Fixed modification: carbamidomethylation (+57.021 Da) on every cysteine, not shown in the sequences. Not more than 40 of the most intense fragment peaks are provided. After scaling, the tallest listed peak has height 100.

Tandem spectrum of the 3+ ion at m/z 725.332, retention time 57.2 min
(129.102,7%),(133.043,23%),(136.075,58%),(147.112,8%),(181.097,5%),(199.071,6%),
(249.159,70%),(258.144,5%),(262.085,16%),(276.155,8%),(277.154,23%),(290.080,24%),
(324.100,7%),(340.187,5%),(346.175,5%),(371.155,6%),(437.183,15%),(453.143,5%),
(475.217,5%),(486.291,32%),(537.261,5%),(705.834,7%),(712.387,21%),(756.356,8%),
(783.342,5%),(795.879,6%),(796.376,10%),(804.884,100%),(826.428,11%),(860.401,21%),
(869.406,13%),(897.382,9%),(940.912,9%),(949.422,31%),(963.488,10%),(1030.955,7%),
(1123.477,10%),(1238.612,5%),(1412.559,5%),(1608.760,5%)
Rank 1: LYCEPTGDFQHNPEPLEK
ID confidence: high
Other candidates: none
Modifications: only the fixed ones; Chemical formula: C96H140N24O32S; Theoretical neutral mass: 2172.9786 Da; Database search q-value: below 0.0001; Neutral mass: 2172.974 Da; Order not shown by the fragments: G7-D8, F9-Q10, P13-E14, P15-L16
Peak labels:
(129.102,7%) y_1-H2O,(133.043,23%) imm C(cam),(136.075,58%) imm Y,(147.112,8%) y_1,(181.097,5%) unknown,(199.071,6%) unknown,
(249.159,70%) a_2,(258.144,5%) y_2-H2O,(262.085,16%) int. CE-CO,(276.155,8%) y_2,(277.154,23%) b_2,(290.080,24%) int. CE,
(324.100,7%) int. YC,(340.187,5%) int. EPL,(346.175,5%) unknown,(371.155,6%) int. PTGD,(437.183,15%) b_3,(453.143,5%) int. YCE,
(475.217,5%) unknown,(486.291,32%) y_4,(537.261,5%) unknown,(705.834,7%) y_12(2+),(712.387,21%) y_6,(756.356,8%) y_13(2+),
(783.342,5%) unknown,(795.879,6%) y_14-H2O(2+),(796.376,10%) y_14-NH3(2+),(804.884,100%) y_14(2+),(826.428,11%) y_7,(860.401,21%) y_15-H2O(2+),
(869.406,13%) y_15(2+),(897.382,9%) unknown,(940.912,9%) b_16-H2O(2+),(949.422,31%) y_16(2+),(963.488,10%) y_8,(1030.955,7%) y_17(2+),
(1123.477,10%) unknown,(1238.612,5%) y_10,(1412.559,5%) unknown,(1608.760,5%) y_14

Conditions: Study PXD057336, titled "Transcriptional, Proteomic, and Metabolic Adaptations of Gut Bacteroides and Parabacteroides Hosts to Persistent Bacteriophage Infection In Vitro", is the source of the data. Proteolysis: trypsin. Fragmentation was carried out by HCD, with Orbitrap Exploris 480 as the instrument.